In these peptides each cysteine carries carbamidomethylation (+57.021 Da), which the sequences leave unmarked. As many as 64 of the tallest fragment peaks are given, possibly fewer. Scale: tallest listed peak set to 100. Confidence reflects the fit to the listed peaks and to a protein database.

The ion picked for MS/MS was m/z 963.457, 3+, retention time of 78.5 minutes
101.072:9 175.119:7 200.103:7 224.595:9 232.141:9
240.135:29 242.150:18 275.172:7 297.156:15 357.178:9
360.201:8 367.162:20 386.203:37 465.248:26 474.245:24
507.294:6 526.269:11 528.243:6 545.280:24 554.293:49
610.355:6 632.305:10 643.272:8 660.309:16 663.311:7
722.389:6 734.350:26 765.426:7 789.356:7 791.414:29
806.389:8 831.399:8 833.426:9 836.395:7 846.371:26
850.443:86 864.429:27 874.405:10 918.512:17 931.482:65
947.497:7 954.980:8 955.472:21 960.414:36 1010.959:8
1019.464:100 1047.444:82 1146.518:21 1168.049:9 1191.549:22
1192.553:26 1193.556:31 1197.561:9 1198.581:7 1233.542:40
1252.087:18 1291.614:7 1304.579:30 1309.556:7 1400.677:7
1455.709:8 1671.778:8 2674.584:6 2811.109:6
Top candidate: GSLQPAPAQPPGDPAAQASVSNGEDAGGGAGR at M+1
P(correct): 0.90
Mods: none; Formula: C118H187N39O46; Calculated mass: 2886.3492 Da; Organism: Homo sapiens; Observed mass: 2887.349 Da (M+1 peak); Order taken from the database: G1-Q4, P5-A6, P7-A8, P11-D13, P14-A16, G29-A30
Annotation: 101.072 -> Q immonium; 175.119 -> y1; 200.103 -> AQ internal; 232.141 -> y2; 240.135 -> b3-H2O; 242.150 -> LQ internal; 297.156 -> QPA internal; 360.201 -> y4; 367.162 -> PPGD internal; 386.203 -> b4; 465.248 -> b5-H2O; 474.245 -> y6; 545.280 -> y7; 554.293 -> b6; 643.272 -> y8-NH3; 660.309 -> y8; 722.389 -> b8; 789.356 -> y9; 833.426 -> b9-NH3; 836.395 -> y19 2+; 846.371 -> y10; 850.443 -> b9; 947.497 -> b10; 960.414 -> y11; 1010.959 -> y23-NH3 2+; 1019.464 -> y23 2+; 1047.444 -> y12; 1146.518 -> y13; 1198.581 -> b13-H2O; 1233.542 -> y14; 1304.579 -> y15; 1455.709 -> b16; 1671.778 -> y19

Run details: Origin (species): Homo sapiens. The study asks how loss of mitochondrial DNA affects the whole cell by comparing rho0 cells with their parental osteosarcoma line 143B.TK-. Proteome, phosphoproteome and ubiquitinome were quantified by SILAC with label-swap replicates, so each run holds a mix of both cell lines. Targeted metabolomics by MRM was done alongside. Sample conditions: material: cells; strain: 143B.TK- and its rho0 derivative (mixed); method: SILAC labelling, Q Exactive; silac mix: rho0 cells versus parental 143B.TK- cells. Peptides were produced with trypsin as the protease. Acquired with HCD fragmentation.